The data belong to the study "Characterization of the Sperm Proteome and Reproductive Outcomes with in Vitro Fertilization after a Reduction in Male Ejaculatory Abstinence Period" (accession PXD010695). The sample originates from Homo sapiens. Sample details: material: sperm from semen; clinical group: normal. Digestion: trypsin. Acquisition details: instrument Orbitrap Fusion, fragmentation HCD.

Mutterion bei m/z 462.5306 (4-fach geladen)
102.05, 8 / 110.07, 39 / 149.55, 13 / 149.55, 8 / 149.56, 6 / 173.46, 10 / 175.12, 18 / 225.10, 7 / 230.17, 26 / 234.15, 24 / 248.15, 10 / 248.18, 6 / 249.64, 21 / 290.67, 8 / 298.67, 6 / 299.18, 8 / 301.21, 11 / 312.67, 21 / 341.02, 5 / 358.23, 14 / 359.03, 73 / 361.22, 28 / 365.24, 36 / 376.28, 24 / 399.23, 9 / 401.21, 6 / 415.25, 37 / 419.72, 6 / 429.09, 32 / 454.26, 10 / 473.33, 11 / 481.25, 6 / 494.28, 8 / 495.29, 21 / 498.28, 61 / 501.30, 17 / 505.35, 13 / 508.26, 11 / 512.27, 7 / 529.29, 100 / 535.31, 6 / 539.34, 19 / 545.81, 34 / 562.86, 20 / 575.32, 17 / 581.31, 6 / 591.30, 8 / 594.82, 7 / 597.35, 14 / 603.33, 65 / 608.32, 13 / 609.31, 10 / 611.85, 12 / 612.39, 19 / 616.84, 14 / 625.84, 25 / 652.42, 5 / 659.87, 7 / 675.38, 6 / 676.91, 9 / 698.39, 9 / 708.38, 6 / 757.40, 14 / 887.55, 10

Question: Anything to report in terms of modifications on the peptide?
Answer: Yes. On the peptide: a TMT 6/10/11-plex tag on the N-terminus, a TMT 6/10/11-plex tag on K6 and a TMT 6/10/11-plex tag on K9.

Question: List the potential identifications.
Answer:
1) [TMT6plex]-QHEVDK[TMT6plex]LYK[TMT6plex], near certain, 99%

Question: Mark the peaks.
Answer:
110.07: Imm-H
230.17: cleaved tag
376.28: y1
495.29: b2
312.67: b3^2
562.86: y5^2
612.39: y6^2
539.34: y2
358.23: b1
505.35: y4^2
248.15: b2^2
676.91: y7^2
399.23: b6^3
102.05: Imm-E
419.72: b5^2
652.42: y3

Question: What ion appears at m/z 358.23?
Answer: Peak m/z 358.23 -> b1: the first residue (Q), charge 1+.